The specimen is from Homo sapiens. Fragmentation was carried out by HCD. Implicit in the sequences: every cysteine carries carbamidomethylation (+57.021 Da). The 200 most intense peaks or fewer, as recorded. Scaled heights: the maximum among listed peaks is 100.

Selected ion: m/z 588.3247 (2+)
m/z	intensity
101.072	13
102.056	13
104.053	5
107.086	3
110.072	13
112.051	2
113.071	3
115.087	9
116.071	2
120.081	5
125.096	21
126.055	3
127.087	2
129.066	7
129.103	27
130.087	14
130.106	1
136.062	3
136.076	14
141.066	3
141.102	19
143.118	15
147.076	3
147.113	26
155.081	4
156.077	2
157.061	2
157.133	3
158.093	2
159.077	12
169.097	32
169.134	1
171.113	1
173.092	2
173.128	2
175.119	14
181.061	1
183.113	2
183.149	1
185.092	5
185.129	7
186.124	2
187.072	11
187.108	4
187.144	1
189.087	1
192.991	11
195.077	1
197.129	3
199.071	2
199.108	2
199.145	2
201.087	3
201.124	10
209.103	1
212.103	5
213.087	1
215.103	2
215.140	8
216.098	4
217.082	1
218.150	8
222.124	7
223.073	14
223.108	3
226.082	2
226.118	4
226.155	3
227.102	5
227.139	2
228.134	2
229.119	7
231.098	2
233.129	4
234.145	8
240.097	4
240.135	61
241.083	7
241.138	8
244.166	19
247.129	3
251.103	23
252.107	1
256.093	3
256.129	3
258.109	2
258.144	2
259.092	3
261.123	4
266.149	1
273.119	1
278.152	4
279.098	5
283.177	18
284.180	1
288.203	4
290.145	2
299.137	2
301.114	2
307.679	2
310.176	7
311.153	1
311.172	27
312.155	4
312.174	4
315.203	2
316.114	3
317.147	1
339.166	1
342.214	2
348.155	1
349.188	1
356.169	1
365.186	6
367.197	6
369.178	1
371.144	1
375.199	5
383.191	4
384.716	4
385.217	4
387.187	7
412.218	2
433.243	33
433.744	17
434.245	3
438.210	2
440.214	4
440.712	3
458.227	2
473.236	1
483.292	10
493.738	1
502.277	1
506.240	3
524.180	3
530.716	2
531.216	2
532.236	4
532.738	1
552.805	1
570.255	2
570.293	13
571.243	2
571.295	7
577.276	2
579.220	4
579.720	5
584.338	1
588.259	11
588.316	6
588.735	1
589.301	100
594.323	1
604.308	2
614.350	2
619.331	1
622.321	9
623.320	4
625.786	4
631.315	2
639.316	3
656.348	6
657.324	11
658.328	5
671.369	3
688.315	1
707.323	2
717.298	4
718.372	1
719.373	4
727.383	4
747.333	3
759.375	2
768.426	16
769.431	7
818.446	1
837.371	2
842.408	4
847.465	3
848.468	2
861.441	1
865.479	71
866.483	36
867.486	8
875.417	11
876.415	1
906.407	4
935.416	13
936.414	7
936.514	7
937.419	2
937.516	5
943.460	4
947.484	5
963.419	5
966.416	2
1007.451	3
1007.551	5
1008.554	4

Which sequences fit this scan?
  APAAPPSTPAAPK (near certain)

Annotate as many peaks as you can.
129.103 (y1-H2O); 130.087 (y1-NH3); 130.106 (y1-H2O isotope); 141.102 (a2); 147.113 (y1); 169.097 (b2); 222.124 (b3-H2O); 226.155 (y2-H2O); 227.139 (y2-NH3); 240.135 (b3); 241.138 (b3 isotope); 244.166 (y2); 266.149 (int APP); 283.177 (a4); 284.180 (a4 isotope); 311.172 (b4); 312.174 (b4 isotope); 315.203 (y3); 383.191 (int PPST); 384.716 (y8 2+); 385.217 (y8 2+ isotope); 433.243 (y9 2+); 433.744 (y9 2+ isotope); 434.245 (y9 2+ 2nd isotope); 483.292 (y5); 552.805 (y12 2+); 584.338 (y6); 671.369 (y7); 768.426 (y8); 769.431 (y8 isotope); 847.465 (y9-H2O); 848.468 (y9-H2O isotope); 861.441 (b10); 865.479 (y9); 866.483 (y9 isotope); 867.486 (y9 2nd isotope); 936.514 (y10); 937.516 (y10 isotope); 1007.551 (y11); 1008.554 (y11 isotope)